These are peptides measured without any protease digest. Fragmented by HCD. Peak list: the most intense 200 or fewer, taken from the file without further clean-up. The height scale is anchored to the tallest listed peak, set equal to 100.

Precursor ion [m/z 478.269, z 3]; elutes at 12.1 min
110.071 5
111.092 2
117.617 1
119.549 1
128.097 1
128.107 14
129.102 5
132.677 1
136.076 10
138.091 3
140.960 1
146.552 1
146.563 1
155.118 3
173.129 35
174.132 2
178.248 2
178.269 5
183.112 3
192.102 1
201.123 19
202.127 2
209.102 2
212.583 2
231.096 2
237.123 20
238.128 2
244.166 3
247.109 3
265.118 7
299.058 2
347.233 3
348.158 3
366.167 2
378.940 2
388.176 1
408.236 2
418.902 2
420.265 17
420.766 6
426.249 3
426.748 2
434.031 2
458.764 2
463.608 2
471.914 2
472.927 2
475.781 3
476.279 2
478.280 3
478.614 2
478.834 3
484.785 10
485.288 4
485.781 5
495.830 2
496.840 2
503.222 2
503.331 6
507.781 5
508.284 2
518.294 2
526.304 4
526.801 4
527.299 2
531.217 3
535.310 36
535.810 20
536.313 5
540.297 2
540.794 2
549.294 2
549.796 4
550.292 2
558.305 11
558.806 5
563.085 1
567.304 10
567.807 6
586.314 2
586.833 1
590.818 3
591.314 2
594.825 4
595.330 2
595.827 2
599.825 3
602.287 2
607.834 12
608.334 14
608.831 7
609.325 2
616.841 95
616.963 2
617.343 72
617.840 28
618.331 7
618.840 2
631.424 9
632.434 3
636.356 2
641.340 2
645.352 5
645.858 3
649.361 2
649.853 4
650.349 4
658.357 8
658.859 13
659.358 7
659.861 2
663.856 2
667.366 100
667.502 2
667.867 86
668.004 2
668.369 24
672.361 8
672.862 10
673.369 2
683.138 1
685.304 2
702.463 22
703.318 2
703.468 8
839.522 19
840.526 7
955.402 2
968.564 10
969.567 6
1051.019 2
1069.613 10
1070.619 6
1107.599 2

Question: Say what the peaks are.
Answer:
347.233: y3
503.331: y4
631.424: y5
702.463: y6
839.522: y7
420.265: y7 2+
968.564: y8
484.785: y8 2+
1069.613: y9
535.310: y9 2+
616.841: y10 2+
667.366: y11 2+
201.123: b2
607.834: b10 2+
658.357: b11 2+
475.781: y8-H2O 2+
526.304: y9-H2O 2+
608.334: y10-NH3 2+
658.859: y11-NH3 2+
183.112: b2-H2O
649.361: b11-H2O 2+
649.853: b11-NH3 2+
173.129: a2
209.102: int HA
231.096: int TE
237.123: int TY-CO
247.109: int TY-H2O
265.118: int TY
348.158: int TYT-H2O
366.167: int TYT
531.217: int YTEH
110.071: imm. H
136.076: imm. Y
174.132: a2 isotope
202.127: b2 isotope
238.128: int TY-CO isotope
420.766: y7 2+ isotope
476.279: y8-H2O 2+ isotope
485.288: y8 2+ isotope
535.810: y9 2+ isotope
536.313: y9 2+ 2nd isotope
608.831: y10-NH3 2+ isotope
617.343: y10 2+ isotope
617.840: y10 2+ 2nd isotope
659.358: y11-NH3 2+ isotope
659.861: y11-NH3 2+ 2nd isotope
667.867: y11 2+ isotope
668.369: y11 2+ 2nd isotope
703.468: y6 isotope
840.526: y7 isotope
969.567: y8 isotope
1070.619: y9 isotope

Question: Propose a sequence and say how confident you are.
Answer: VTYTEHAKRKTV
Chance of being right: 99%